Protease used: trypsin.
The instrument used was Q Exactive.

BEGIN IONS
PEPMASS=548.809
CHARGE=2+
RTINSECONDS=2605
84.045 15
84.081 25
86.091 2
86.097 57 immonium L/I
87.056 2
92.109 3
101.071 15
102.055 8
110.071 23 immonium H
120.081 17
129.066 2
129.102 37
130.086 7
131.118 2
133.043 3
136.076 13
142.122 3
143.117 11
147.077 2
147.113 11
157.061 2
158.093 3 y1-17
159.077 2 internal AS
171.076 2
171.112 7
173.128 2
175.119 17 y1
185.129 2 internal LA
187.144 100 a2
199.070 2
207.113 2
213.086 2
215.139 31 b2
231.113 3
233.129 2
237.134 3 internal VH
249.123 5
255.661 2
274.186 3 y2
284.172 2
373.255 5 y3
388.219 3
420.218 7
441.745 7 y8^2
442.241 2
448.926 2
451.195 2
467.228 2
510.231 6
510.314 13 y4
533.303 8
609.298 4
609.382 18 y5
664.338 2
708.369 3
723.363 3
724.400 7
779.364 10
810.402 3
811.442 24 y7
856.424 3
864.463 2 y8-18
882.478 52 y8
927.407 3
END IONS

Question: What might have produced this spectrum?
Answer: TLASDVHVVR (0.99)

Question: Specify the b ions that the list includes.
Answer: b2.

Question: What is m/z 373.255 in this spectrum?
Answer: m/z 373.255 is due to y3, that is, the last 3 residues (VVR), charge 1+.

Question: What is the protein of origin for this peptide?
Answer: Vacuolar protein sorting-associated protein 29 (MEDL_41034, A0A8S3TBR9), residues 51 to 60 (shared; other genes: 1).